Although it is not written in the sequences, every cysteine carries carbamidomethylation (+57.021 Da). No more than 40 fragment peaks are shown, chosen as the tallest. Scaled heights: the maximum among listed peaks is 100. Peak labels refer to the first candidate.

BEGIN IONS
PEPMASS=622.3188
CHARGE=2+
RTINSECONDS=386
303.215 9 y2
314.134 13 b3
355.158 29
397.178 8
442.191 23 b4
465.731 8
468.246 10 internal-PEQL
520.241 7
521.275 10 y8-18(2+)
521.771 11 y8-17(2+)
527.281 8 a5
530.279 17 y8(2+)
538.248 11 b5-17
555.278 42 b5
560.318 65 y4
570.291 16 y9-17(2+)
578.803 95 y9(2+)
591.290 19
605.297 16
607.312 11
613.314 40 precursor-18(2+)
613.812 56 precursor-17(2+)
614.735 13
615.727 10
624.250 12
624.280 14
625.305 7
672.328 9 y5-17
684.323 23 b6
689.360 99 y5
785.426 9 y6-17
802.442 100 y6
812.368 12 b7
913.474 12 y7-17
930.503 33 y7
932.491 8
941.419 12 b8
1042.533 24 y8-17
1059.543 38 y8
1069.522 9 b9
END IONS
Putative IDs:
- SPEQLEQEKR | very strong
Calculated monoisotopic mass: 1242.6204 Da; Matched intensity: 83%; Bonds covered: 9 of 9; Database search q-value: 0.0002; Stretches of unproven order: none

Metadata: The analysed material came from Adineta vaga. Sample details: material: whole animal soluble protein extract. Cleavage enzyme: trypsin. Instrument of acquisition: timsTOF Pro.